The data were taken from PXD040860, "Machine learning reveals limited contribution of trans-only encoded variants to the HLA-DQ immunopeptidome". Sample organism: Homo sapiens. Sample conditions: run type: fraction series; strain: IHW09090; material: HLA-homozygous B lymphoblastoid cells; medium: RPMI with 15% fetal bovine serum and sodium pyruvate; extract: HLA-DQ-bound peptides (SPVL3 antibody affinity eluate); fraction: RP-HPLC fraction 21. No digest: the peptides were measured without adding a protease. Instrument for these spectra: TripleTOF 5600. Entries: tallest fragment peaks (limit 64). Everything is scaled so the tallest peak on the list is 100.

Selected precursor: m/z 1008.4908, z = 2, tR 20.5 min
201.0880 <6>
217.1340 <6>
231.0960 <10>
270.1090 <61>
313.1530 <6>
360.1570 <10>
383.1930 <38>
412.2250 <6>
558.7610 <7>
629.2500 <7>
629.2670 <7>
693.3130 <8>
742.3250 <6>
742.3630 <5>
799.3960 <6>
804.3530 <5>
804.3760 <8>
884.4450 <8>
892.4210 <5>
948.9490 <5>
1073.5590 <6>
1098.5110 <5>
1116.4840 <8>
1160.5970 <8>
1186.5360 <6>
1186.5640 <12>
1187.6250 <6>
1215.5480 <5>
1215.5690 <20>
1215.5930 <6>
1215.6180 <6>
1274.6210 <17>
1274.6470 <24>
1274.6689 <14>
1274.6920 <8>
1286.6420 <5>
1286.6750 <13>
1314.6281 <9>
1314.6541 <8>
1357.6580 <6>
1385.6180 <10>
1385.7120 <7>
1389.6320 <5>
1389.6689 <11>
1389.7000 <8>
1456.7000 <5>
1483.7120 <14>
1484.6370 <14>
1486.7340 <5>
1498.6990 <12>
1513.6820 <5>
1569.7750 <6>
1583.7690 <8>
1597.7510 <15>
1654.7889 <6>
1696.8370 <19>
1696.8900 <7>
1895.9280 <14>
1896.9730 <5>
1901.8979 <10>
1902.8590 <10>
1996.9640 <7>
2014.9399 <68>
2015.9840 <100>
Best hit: LPGDPFDNSSRPSQVVAET (prob. 0.99)
Elemental formula: C86H134N24O32 | Precursor error: +3.7 ppm | Share of listed intensity explained: 33% | Backbone bonds with an ion: 12 of 18 | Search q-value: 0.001 | Precursor neutral mass: 2014.967 Da
Annotated peaks:
201.0880 <6> <?>
217.1340 <6> <?>
231.0960 <10> <y2-H2O>
270.1090 <61> <internal PGD>
313.1530 <6> <internal PSQ>
360.1570 <10> <internal DPF>
383.1930 <38> <b4>
412.2250 <6> <?>
558.7610 <7> <?>
629.2500 <7> <?>
629.2670 <7> <?>
693.3130 <8> <?>
742.3250 <6> <?>
742.3630 <5> <?>
799.3960 <6> <b15^2>
804.3530 <5> <?>
804.3760 <8> <?>
884.4450 <8> <b17^2>
892.4210 <5> <?>
948.9490 <5> <b18^2>
1073.5590 <6> <y10>
1098.5110 <5> <?>
1116.4840 <8> <?>
1160.5970 <8> <y11>
1186.5360 <6> <b11>
1186.5640 <12> <?>
1187.6250 <6> <?>
1215.5480 <5> <?>
1215.5690 <20> <?>
1215.5930 <6> <?>
1215.6180 <6> <?>
1274.6210 <17> <y12>
1274.6470 <24> <?>
1274.6689 <14> <?>
1274.6920 <8> <?>
1286.6420 <5> <?>
1286.6750 <13> <?>
1314.6281 <9> <?>
1314.6541 <8> <?>
1357.6580 <6> <?>
1385.6180 <10> <?>
1385.7120 <7> <?>
1389.6320 <5> <?>
1389.6689 <11> <y13>
1389.7000 <8> <?>
1456.7000 <5> <?>
1483.7120 <14> <?>
1484.6370 <14> <?>
1486.7340 <5> <?>
1498.6990 <12> <b14>
1513.6820 <5> <?>
1569.7750 <6> <a15>
1583.7690 <8> <?>
1597.7510 <15> <b15>
1654.7889 <6> <?>
1696.8370 <19> <b16>
1696.8900 <7> <?>
1895.9280 <14> <?>
1896.9730 <5> <?>
1901.8979 <10> <?>
1902.8590 <10> <y18>
1996.9640 <7> <?>
2014.9399 <68> <?>
2015.9840 <100> <?>